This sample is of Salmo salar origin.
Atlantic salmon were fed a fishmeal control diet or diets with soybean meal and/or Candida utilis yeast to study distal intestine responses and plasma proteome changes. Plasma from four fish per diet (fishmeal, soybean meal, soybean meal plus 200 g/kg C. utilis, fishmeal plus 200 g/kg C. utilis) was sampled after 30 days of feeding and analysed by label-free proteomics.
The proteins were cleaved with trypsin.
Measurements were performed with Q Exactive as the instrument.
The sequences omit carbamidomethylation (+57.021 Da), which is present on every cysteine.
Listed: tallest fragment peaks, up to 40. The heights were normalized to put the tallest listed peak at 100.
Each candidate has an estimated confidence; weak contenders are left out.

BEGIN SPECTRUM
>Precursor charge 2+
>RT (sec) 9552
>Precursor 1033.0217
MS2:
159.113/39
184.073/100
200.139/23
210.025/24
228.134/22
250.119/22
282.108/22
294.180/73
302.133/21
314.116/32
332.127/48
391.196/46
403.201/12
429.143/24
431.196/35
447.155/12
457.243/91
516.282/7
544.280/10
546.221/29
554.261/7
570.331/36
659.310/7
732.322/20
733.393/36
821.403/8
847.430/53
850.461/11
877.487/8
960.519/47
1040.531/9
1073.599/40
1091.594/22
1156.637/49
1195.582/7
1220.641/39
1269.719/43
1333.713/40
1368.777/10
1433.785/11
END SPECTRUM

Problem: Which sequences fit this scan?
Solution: SVDPSM(ox)VLM(ox)LLNYLYFK
Certainty: very high, 99%
Other candidates: none

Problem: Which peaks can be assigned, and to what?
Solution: 159.113 -> a2, 200.139 -> LN-CO internal, 228.134 -> LN internal, 294.180 -> y2, 302.133 -> b3, 314.116 -> PSM(ox)-H2O internal, 332.127 -> PSM(ox) internal, 391.196 -> LNY internal, 431.196 -> PSM(ox)V internal, 447.155 -> DPSM(ox) internal, 457.243 -> y3, 544.280 -> PSM(ox)VL internal, 554.261 -> NYLY internal, 570.331 -> y4, 732.322 -> b7, 733.393 -> y5, 847.430 -> y6, 960.519 -> y7, 1073.599 -> y8, 1156.637 -> y9-CH4SO, 1220.641 -> y9, 1269.719 -> y10-CH4SO, 1333.713 -> y10

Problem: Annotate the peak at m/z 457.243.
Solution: Assignment for m/z 457.243: y3, i.e. the last 3 residues (YFK), charge 1+.

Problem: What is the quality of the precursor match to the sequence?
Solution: Taking 1033.0229 as the calculated m/z, the error equals -1.1 ppm.

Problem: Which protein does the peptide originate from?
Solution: Heparin cofactor 2 (LOC106580206, A0A1S3NM66), residues 294 to 310.

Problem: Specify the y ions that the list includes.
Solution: y2, y3, y4, y5, y6, y7, y8, y9 and y10.